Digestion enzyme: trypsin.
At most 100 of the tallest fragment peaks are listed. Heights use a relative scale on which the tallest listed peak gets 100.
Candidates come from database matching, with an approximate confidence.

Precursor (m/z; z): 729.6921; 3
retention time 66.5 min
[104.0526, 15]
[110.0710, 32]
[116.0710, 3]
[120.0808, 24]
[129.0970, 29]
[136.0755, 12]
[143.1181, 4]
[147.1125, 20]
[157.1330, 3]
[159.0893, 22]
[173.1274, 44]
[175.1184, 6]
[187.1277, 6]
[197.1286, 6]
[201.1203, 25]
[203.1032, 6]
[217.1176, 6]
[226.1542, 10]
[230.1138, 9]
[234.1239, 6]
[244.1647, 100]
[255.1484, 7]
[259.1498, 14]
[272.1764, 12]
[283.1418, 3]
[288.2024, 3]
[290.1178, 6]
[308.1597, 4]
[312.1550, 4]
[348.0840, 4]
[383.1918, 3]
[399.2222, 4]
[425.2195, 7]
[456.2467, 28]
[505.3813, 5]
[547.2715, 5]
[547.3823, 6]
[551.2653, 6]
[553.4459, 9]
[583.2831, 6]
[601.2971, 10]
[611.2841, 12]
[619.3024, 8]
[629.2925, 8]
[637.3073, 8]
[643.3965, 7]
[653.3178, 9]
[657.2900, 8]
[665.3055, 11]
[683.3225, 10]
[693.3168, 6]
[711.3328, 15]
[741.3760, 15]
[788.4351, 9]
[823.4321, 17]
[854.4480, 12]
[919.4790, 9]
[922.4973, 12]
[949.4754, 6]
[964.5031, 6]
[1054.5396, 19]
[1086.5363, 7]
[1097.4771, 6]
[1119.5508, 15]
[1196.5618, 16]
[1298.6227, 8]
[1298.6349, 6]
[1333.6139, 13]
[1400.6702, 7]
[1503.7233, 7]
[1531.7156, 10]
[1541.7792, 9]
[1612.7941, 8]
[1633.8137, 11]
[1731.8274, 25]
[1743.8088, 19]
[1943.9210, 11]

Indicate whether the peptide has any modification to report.
No, none to report.

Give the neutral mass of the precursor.
The neutral mass is 2186.054 Da, from (m/z − 1.00728) × 3.

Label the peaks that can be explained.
{"y1 +K": 147.1125, "y2 +P": 244.1647, "y4 +PD": 456.2467, "y7 +GLD": 741.3760, "y8 +L": 854.4480, "y14": 1541.7792, "y15 +A": 1612.7941, "b2 +SI": 201.1203, "b11": 1196.5618, "b12 +H": 1333.6139, "b14 +LG": 1503.7233, "b16 +LD": 1731.8274, "b18 +PD": 1943.9210, "y2-H2O": 226.1542, "a2": 173.1274, "internal GLDP": 383.1918, "internal LGLD": 399.2222, "Imm-M": 104.0526, "Imm-H": 110.0710, "Imm-W": 159.0893}

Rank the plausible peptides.
SIMGWAHDIANHLGLDPDPK (confidence 0.99)

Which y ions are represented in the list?
y1, y2, y4, y7, y8, y14 and y15.

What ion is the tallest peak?
m/z 244.1647 is identified as y2, representing the last 2 residues (PK), charge 1+.